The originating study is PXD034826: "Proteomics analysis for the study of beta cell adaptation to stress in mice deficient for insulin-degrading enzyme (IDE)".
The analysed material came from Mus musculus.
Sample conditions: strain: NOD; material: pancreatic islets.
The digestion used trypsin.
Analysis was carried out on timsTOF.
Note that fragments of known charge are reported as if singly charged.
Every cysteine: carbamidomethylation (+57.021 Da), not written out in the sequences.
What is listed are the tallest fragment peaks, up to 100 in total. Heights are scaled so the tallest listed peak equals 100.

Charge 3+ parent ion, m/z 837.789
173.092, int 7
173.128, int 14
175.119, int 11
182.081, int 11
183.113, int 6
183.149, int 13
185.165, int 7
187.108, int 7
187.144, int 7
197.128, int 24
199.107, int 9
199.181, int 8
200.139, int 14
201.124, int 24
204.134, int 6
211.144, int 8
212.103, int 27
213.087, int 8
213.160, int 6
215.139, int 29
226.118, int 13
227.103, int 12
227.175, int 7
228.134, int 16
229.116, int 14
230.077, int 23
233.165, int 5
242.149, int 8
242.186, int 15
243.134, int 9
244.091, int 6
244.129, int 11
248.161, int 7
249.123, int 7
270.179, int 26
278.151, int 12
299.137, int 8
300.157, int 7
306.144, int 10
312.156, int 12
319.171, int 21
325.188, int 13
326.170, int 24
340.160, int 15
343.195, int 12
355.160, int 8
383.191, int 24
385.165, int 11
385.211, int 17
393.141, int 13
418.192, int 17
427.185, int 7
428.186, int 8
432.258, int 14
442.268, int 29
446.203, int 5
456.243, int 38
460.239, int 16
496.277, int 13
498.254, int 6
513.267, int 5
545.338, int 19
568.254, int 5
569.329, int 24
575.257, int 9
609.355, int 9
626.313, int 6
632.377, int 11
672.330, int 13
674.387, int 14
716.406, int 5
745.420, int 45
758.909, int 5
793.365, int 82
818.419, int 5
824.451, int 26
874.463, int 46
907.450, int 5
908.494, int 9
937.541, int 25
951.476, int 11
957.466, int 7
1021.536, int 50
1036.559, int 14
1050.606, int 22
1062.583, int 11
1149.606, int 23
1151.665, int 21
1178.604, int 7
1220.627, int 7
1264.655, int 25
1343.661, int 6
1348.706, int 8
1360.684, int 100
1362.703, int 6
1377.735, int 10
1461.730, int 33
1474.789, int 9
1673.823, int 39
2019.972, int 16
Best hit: DKVVPVADIITPNQFEAELLSGR
Confidence: firm
Calculated mass: 2510.3381 Da; Explained intensity: 42%; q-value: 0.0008; Protein: Pyridoxal kinase (Pdxk, Q8K183); Location: 138-160; Protein's organism: Mus musculus
Interpreted peaks: 175.119 y1, 226.118 b2-H2O, 227.103 b2-NH3, 244.129 b2, 300.157 int. ADI, 319.171 y3, 325.188 b3-H2O, 326.170 b3-NH3, 340.160 int. PNQ, 343.195 b3, 383.191 int. PVAD, 432.258 y4, 442.268 b4, 496.277 int. PVADI, 545.338 y5, 672.330 y12-NH3++, 674.387 y6, 745.420 y7, 824.451 b8, 874.463 y8, 937.541 b9, 1021.536 y9, 1050.606 b10, 1149.606 y10, 1151.665 b11, 1343.661 y12-NH3, 1360.684 y12, 1461.730 y13